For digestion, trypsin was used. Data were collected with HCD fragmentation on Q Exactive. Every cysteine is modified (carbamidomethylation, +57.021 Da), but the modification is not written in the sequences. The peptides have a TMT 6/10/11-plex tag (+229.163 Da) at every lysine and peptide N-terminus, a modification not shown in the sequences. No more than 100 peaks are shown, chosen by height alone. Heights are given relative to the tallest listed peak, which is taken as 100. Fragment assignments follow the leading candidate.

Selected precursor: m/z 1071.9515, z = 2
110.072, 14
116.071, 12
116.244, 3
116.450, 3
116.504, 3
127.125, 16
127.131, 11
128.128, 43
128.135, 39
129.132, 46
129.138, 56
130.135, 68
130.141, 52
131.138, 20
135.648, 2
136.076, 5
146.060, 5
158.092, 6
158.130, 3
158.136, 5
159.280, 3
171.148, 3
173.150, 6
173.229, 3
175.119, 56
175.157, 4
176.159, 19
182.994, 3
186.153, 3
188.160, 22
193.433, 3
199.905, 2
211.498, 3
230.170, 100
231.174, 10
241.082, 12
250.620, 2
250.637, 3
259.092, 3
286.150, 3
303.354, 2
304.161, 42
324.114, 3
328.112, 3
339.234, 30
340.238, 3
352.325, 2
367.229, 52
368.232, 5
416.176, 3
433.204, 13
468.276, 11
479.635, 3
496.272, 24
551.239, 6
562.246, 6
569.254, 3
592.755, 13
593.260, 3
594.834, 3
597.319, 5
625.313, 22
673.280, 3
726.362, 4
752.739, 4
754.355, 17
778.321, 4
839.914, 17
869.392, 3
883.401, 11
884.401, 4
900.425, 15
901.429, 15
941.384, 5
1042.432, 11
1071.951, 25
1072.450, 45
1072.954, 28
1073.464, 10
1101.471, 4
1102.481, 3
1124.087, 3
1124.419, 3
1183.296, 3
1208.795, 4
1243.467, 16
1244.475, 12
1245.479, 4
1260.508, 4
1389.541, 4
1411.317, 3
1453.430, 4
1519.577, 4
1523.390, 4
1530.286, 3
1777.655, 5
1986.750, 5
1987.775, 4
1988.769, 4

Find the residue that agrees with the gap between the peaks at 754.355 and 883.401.
A difference of 129.046 is observed; it matches glutamate (E), residue mass 129.043.

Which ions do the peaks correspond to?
[(175.12, "y_1"), (304.16, "y_2"), (433.20, "y_3"), (562.25, "y_4"), (778.32, "y_6"), (941.38, "y_7"), (1042.43, "y_8"), (1260.51, "y_9"), (1389.54, "y_10"), (367.23, "b_1"), (496.27, "b_2"), (625.31, "b_3"), (754.36, "b_4"), (883.40, "b_5"), (1101.47, "b_6"), (158.09, "y_1-NH3"), (286.15, "y_2-H2O"), (416.18, "y_3-NH3"), (673.28, "y_5-H2O"), (1243.47, "y_9-NH3"), (592.76, "b_7-H2O++"), (339.23, "a_1"), (468.28, "a_2"), (597.32, "a_3"), (726.36, "a_4"), (1071.95, "prec++"), (241.08, "int(EE-H2O)"), (259.09, "int(EE)"), (110.07, "Imm-H"), (136.08, "Imm-Y"), (230.17, "whole tag"), (127.13, "reporter ion"), (127.13, "reporter ion"), (128.13, "reporter ion"), (128.14, "reporter ion"), (129.13, "reporter ion"), (129.14, "reporter ion"), (130.14, "reporter ion"), (130.14, "reporter ion"), (131.14, "reporter ion"), (231.17, "whole tag 13C"), (340.24, "a_1 13C"), (368.23, "b_1 13C"), (593.26, "b_7-H2O++ 13C"), (884.40, "b_5 13C"), (1072.45, "prec++ 13C"), (1072.95, "prec++ 13C2"), (1073.46, "prec++ 13C3"), (1102.48, "b_6 13C"), (1244.48, "y_9-NH3 13C"), (1245.48, "y_9-NH3 13C2")]

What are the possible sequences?
HEEEEW[Dioxidation]TYSEEEER (fairly confident)

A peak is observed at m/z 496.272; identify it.
That's b_2 at m/z 496.272, in other words the first 2 residues (HE), charge 1+.